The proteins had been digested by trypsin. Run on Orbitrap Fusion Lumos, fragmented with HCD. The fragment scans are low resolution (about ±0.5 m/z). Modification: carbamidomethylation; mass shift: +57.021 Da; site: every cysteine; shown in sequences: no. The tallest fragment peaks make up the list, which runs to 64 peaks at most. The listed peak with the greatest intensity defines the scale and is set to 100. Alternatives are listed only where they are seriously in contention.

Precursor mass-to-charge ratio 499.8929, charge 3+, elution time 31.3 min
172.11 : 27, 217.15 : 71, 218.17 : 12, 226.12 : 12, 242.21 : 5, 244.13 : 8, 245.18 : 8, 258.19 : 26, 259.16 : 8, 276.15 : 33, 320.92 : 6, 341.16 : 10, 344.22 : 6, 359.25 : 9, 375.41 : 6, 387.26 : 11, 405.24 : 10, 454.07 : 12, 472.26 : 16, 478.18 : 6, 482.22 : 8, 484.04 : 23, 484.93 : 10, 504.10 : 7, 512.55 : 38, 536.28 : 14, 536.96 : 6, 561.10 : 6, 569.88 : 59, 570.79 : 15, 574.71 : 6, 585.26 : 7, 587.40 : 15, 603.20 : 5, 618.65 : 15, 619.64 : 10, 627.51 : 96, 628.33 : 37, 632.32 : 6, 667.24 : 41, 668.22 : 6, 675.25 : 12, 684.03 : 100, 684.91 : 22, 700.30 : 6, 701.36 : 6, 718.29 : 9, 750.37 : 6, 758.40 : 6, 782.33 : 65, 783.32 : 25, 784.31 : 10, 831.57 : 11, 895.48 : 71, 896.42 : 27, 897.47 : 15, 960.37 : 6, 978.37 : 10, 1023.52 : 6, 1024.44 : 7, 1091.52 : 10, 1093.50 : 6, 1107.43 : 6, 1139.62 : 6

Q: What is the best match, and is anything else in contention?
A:
  MLDDKLDMMEEK (99%)

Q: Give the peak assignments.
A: [(217.15, "a2"), (245.18, "b2"), (258.19, "y2-H2O"), (276.15, "y2"), (387.26, "y3-H2O"), (405.24, "y3"), (482.22, "b8(2+)"), (512.55, "y8(2+)"), (536.28, "y4"), (569.88, "y9(2+)"), (585.26, "b5-H2O"), (603.20, "b5"), (627.51, "y10(2+)"), (667.24, "y5"), (668.22, "y5 M+1"), (684.03, "y11(2+)"), (782.33, "y6"), (783.32, "y6 M+1"), (895.48, "y7"), (896.42, "y7 M+1"), (1023.52, "y8"), (1093.50, "b9")]

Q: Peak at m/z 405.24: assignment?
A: That peak, m/z 405.24, is y3: the last 3 residues (EEK), charge 1+.

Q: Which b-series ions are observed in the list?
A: b2, b5, b8 and b9.